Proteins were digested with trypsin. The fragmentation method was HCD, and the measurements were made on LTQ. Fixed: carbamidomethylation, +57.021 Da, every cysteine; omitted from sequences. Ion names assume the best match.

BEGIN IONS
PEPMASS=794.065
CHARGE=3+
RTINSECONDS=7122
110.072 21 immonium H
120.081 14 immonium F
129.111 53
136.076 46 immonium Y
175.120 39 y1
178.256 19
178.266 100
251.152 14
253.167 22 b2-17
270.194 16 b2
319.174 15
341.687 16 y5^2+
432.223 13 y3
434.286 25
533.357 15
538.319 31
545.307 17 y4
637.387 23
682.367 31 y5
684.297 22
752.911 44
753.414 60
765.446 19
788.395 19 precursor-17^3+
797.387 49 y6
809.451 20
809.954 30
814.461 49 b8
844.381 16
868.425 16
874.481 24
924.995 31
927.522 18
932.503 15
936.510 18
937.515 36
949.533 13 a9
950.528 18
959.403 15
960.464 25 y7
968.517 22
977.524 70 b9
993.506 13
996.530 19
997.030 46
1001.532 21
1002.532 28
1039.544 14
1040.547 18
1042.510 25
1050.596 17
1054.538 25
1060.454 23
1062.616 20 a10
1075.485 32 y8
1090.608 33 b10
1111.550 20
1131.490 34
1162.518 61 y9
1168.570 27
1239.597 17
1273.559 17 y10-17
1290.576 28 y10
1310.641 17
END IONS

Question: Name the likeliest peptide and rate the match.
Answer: IRPSVFGGYLQSDYDHLQER (prob. 0.99)

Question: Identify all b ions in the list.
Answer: b2, b8, b9 and b10.